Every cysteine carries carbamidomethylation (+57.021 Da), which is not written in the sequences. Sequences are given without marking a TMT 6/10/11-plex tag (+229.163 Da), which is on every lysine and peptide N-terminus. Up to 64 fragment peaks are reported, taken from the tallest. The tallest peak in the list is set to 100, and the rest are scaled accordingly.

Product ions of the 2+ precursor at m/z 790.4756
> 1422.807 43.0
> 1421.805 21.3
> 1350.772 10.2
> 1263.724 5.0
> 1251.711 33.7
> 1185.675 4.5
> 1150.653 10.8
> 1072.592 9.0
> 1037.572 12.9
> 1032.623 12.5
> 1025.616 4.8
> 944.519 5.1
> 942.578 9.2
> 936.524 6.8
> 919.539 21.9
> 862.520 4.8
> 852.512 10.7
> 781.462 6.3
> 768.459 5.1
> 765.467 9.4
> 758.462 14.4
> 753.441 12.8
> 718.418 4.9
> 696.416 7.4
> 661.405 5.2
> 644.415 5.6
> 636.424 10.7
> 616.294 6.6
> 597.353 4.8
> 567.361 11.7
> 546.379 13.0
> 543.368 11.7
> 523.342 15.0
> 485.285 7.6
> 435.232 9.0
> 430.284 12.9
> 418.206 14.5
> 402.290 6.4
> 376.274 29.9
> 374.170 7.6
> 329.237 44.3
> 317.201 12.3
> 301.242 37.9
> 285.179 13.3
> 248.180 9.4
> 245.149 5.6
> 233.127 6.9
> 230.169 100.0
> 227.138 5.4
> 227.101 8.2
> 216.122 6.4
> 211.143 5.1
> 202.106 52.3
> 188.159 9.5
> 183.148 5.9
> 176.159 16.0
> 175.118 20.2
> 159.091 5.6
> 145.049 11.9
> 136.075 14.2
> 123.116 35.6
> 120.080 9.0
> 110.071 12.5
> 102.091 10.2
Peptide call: SLLTFAGLIPYR
Confidence: 99%
Mods: only the fixed ones
Formula: C73[13C]4H123N16[15N]O18
Mass error: +1.9 ppm
Explained intensity: 33%
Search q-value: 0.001
Neutral mass: 1578.937 Da
Order not fixed by the main ion series: F5-A6, P10-Y11
Matched peaks:
* 175.118 = y1+
* 435.232 = y3+
* 661.405 = y5+
* 718.418 = y6+
* 936.524 = y8+
* 1037.572 = y9+
* 1150.653 = y10+
* 317.201 = b1+
* 430.284 = b2+
* 543.368 = b3+
* 644.415 = b4+
* 862.520 = b6+
* 919.539 = b7+
* 1032.623 = b8+
* 418.206 = y3-NH3+
* 402.290 = a2+
* 781.462 = p-H2O++
* 120.080 = F immonium
* 136.075 = Y immonium
* 230.169 = whole tag

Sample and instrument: Derived from Nematostella vectensis. Sample conditions: material: decellularized mesoglea (extracellular matrix). Digestion was done with trypsin. The mass spectrometer was Q Exactive.